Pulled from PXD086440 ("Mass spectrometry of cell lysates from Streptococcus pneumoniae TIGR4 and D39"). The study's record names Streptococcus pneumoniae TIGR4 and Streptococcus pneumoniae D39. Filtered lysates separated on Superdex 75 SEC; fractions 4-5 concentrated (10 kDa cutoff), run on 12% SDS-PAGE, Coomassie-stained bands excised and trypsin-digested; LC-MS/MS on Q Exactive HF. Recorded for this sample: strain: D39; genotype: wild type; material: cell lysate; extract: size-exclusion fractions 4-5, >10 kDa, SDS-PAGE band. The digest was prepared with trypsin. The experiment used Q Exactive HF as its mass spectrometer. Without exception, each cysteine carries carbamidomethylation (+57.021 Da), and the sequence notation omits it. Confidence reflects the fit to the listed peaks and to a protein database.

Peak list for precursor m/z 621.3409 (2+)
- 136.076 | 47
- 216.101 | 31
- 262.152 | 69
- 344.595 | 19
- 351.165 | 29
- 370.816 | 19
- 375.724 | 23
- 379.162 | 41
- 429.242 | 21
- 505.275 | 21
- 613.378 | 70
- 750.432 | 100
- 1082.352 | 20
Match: SGAYIHGVRPGK
Conf.: 0.90
Modified residues: none; Elemental formula: C55H88N18O15; Calculated monoisotopic mass: 1240.6677 Da; Explained intensity: 71%; Protein's organism: Streptococcus pneumoniae
Peak identities:
136.08	Y immonium
216.10	b3
351.17	a4
375.72	y7 2+
379.16	b4
505.28	y9-NH3 2+
613.38	y6
750.43	y7